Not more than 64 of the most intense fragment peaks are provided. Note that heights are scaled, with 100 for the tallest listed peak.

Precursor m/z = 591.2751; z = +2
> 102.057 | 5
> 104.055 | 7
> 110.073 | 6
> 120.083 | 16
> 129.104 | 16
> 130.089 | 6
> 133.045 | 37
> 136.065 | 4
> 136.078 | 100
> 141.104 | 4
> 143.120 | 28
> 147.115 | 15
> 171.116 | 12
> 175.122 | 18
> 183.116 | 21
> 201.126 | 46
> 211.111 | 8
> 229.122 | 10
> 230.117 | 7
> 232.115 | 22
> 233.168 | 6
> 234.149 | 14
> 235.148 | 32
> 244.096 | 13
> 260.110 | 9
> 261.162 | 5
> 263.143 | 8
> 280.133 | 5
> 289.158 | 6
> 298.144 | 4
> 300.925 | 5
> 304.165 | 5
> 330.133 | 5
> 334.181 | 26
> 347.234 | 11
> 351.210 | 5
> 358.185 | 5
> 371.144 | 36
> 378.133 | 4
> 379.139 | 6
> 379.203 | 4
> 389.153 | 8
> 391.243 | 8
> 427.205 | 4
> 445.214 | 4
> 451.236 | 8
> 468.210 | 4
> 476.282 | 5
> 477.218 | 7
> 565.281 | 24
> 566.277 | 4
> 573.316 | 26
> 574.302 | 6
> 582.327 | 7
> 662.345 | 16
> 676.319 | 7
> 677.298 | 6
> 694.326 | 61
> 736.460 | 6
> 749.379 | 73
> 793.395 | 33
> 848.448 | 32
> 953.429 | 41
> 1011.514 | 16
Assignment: EVC[+57.0215]VENFER
Estimated probability: 0.99
Competing matches: none
PTMs: carbamidomethylation on C3; Monoisotopic mass: 1180.5183 Da; Error: +14.7 ppm; Explained intensity: 38%; Protein match: PF03932 family protein CutC (cutC, A0A1D2LQ14); Observed mass: 1180.536 Da
Fragment matches:
y1: 175.122
y2: 304.165
y3: 451.236
y4: 565.281
y5: 694.326
y6: 793.395
y7: 953.429
y7^2: 477.218
b2: 229.122
b3: 389.153
y5-H2O: 676.319
y5-NH3: 677.298
y7-H2O^2: 468.210
b2-H2O: 211.111
b3-H2O: 371.144
a1: 102.057
a2: 201.126
Imm-F: 120.083
Imm-C(cam): 133.045
Probable co-eluting peptide: GLYVSGEESIK/2 at m/z 591.32, with y1 147.115, b2 171.116, b3 334.181, y3 347.234, y4 476.282, y6 662.345, y7 749.379, y8 848.448, y9 1011.514

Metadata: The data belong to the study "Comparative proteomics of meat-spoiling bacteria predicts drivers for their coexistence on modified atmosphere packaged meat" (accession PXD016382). Sample details: material: bacterial cells; medium: meat simulation medium; time: exponential growth phase. The protein sample was treated with trypsin for digestion. Spectra from Q Exactive HF-X, fragmentation method HCD.